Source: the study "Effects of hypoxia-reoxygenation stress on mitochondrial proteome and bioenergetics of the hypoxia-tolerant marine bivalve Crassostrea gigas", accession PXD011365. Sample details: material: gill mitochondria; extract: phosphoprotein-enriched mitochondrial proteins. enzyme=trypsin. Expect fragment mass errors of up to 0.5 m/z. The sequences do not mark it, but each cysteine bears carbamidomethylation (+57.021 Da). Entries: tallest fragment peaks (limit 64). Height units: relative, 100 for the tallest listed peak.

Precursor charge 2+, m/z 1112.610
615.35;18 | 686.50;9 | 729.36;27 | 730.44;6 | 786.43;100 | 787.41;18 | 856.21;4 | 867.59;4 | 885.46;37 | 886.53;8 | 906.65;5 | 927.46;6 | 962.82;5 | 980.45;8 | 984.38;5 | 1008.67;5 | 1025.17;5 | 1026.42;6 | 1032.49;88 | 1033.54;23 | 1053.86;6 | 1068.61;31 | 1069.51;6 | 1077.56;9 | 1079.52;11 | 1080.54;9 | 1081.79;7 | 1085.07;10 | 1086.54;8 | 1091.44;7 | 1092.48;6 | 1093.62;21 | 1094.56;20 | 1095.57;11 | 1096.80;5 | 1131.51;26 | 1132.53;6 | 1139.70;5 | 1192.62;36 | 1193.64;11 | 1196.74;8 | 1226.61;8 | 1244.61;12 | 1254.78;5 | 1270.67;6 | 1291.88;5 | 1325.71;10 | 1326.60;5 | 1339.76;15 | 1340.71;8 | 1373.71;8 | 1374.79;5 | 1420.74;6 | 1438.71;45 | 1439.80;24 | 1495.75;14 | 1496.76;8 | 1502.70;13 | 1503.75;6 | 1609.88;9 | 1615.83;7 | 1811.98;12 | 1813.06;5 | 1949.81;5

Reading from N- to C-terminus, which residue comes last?
Lysine, symbol K.

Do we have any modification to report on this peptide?
Modifications to report: none.

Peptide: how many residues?
It contains 20 residues.

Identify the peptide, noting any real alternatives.
LADLPVLEELVFVGNPLEEK 99%

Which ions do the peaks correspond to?
- 615.35: y5
- 729.36: y6
- 730.44: y6 13C
- 786.43: y7
- 787.41: y7 13C
- 885.46: y8
- 886.53: y8 13C
- 906.65: y16^2+
- 980.45: b9
- 1032.49: y9
- 1033.54: y9 13C
- 1093.62: b10
- 1131.51: y10
- 1132.53: y10 13C
- 1192.62: b11
- 1193.64: b11 13C
- 1226.61: y11-18
- 1244.61: y11
- 1339.76: b12
- 1340.71: b12 13C
- 1373.71: y12
- 1374.79: y12 13C
- 1420.74: b13-18
- 1438.71: b13
- 1439.80: b13 13C
- 1495.75: b14
- 1496.76: b14 13C
- 1502.70: y13
- 1503.75: y13 13C
- 1609.88: b15
- 1615.83: y14
- 1811.98: y16
- 1813.06: y16 13C

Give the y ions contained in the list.
y5, y6, y7, y8, y9, y10, y11, y12, y13, y14 and y16.

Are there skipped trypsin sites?
Count: 0.

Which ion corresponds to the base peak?
It is y7 at m/z 786.43: the last 7 residues (GNPLEEK), charge 1+.